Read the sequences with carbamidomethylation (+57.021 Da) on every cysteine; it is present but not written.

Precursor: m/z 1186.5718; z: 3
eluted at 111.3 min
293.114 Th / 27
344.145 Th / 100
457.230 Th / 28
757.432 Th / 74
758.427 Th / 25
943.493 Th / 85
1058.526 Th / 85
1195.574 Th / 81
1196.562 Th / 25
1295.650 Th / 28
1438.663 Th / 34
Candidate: [+42.0106]-SDVLIDRPELDSLGQYEFGWHDADAAGALAQR - 90%
PTMs: acetylation on the N-terminus; Formula: C156H233N43O53; Cleavages seen: 8 of 31; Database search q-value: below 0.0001; Measured neutral mass: 3556.694 Da; Residues the ladder does not order: S1-V3, I5-D11, S12-F18, G19-W20, A23-D24, A25-R32
Marked peaks: internal YE = 293.11, b3 = 344.15, b4 = 457.23, y8 = 757.43, y10 = 943.49, y11 = 1058.53, y12 = 1195.57, b11 = 1295.65, y14 = 1438.66

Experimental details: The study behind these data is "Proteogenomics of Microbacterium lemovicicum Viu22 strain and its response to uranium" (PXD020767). Source organism: Microbacterium sp. LEw-1055. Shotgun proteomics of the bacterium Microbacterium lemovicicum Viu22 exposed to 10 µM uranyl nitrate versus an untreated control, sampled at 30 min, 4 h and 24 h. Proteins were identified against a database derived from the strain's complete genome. Proteins were cut into peptides with trypsin. The experiment used Q Exactive HF as its mass spectrometer.